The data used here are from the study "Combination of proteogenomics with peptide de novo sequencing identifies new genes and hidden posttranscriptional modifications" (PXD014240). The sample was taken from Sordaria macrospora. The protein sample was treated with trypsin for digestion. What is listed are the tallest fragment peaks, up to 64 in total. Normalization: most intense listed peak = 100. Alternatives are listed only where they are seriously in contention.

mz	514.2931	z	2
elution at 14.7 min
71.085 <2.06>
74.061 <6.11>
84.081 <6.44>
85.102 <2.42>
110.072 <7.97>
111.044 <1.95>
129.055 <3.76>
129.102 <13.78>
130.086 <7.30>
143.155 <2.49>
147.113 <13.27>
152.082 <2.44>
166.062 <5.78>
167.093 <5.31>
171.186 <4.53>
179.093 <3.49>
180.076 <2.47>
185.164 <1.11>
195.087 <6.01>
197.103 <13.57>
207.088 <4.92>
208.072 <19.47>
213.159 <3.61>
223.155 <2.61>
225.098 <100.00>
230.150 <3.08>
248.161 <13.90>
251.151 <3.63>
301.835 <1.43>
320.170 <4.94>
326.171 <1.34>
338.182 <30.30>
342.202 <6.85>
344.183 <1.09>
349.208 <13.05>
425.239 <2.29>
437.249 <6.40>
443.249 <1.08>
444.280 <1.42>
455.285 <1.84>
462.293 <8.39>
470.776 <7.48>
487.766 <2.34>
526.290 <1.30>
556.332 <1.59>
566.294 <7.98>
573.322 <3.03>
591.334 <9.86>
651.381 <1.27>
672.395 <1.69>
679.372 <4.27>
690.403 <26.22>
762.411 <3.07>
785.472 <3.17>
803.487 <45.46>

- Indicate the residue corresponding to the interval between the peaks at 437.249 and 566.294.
  The interval measures 129.045 and matches glutamate (E), residue mass 129.043.

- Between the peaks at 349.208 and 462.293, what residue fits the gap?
  The spacing of 113.085 matches leucine or isoleucine (L/I), whose residue mass is 113.084.

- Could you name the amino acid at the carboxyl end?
  Lysine [K].

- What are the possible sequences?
  SHLVELTTK [firm, 99%]

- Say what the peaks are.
  147.113 [y1], 248.161 [y2], 349.208 [y3], 462.293 [y4], 591.334 [y5], 690.403 [y6], 803.487 [y7], 470.776 [y8++], 225.098 [b2], 338.182 [b3], 437.249 [b4], 566.294 [b5], 679.372 [b6], 129.102 [y1-H2O], 130.086 [y1-NH3], 230.150 [y2-H2O], 444.280 [y4-H2O], 573.322 [y5-H2O], 672.395 [y6-H2O], 785.472 [y7-H2O], 207.088 [b2-H2O], 320.170 [b3-H2O], 762.411 [b7-H2O], 197.103 [a2], 651.381 [a6], 185.164 [internal LV-CO], 213.159 [internal LV], 223.155 [internal HL-CO], 251.151 [internal HL], 326.171 [internal ELT-H2O], 342.202 [internal LVE], 344.183 [internal ELT], 443.249 [internal VELT], 455.285 [internal LVEL], 74.061 [T immonium], 84.081 [K-NH3 immonium], 110.072 [H immonium]

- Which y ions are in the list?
  y1, y2, y3, y4, y5, y6, y7 and y8.

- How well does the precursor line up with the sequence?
  By calculation the m/z is 514.2928, which means an error of +0.7 ppm.

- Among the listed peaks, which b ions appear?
  b2, b3, b4, b5 and b6.

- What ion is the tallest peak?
  m/z: 225.098 | Ion: b2 | Description: the first 2 residues (SH), charge 1+